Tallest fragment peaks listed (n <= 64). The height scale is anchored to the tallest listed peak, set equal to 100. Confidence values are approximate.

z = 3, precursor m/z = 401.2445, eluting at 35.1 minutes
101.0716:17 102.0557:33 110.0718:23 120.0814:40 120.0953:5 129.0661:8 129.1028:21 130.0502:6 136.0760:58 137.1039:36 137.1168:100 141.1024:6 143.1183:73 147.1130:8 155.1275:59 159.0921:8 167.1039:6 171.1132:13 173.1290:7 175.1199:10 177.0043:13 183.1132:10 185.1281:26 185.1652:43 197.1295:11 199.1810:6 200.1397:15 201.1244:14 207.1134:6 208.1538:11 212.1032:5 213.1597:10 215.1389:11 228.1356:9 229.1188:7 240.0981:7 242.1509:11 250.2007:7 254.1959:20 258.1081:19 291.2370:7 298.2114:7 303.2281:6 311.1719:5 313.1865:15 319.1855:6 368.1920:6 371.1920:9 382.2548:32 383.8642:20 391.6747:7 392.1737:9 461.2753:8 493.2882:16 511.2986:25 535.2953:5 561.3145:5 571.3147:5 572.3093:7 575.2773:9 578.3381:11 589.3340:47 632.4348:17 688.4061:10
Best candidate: AK[Label:13C(6)15N(2)]LQELEGAVK[Label:13C(6)15N(2)]
Match probability: 99%
Modifications: a heavy SILAC label on K2 and a heavy SILAC label on K11 | Molecular formula: C40[13C]12H92N10[15N]4O17 | Matched intensity: 31% | Backbone bonds with an ion: 6 of 10 | Protein match: Myosin-10 (MYH10, P35580) | Location: 1799-1809 | Precursor neutral mass: 1200.712 Da | Stretches of unproven order: A1-K2, L3-E5, G8-A9
Peak identities:
155.1275,y1+
254.1959,y2+
382.2548,y4+
511.2986,y5+
208.1538,b2+
578.3381,b5+
137.1168,y1-H2O+
493.2882,y5-H2O+
303.2281,b3-H2O+
561.3145,b5-NH3+
101.0716,immonium Q
102.0557,immonium E

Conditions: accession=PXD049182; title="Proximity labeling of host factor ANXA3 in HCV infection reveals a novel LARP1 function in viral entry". Recorded for this sample: organism: Homo sapiens; hepatitis C virus; strain: Huh7.5; material: cell lysate streptavidin pull-down; extract: biotinylated proteins, streptavidin enrichment, in-gel trypsin digest. The peptides come from proteins digested with trypsin. Mass spectrometer Q Exactive, fragmentation HCD.